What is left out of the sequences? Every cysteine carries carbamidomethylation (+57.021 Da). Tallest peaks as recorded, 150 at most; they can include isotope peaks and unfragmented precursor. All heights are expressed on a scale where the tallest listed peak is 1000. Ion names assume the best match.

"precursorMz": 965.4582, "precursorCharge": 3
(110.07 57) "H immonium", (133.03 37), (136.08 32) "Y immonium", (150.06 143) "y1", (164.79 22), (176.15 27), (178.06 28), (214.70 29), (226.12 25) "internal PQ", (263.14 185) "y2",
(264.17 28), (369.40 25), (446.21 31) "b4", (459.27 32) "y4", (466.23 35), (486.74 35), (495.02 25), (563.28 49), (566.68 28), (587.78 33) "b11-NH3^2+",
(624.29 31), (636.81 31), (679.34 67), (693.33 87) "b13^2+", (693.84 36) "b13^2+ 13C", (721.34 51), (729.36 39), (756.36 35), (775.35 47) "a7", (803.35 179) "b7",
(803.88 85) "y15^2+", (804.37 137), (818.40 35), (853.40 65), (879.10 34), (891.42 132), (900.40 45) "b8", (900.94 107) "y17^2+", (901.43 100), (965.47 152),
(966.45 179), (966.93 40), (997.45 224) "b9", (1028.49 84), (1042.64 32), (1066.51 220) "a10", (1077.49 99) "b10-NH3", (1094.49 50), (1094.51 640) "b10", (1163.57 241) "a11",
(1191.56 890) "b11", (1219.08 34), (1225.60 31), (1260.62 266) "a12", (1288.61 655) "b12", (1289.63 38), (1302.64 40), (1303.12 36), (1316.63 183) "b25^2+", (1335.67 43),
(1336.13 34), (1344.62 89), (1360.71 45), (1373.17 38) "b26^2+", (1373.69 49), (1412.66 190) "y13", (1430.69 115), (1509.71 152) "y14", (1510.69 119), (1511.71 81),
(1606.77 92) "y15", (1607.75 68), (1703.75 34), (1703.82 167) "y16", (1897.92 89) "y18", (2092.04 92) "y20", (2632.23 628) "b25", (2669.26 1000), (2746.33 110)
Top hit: YGPQYGHPPPPPPPPEYGPHADSPVLM, 0.90
Chemical formula: C136H188N32O37S; Calculated mass: 2893.3534 Da; Bonds covered: 12 of 26; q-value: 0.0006; Organism: Homo sapiens; Peptide ends: one end was not made by the enzyme

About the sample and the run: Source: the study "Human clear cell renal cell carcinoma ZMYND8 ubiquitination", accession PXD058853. The sample material stems from Homo sapiens. Sample details: strain: HEK293T; material: cell lysate immunoprecipitate; genotype: overexpression of tagged ZMYND8, ubiquitin and SPOP. Digestion enzyme: trypsin. The experiment used LTQ Orbitrap Elite as its mass spectrometer. Charge deconvolution was applied to those fragments whose charge was readable.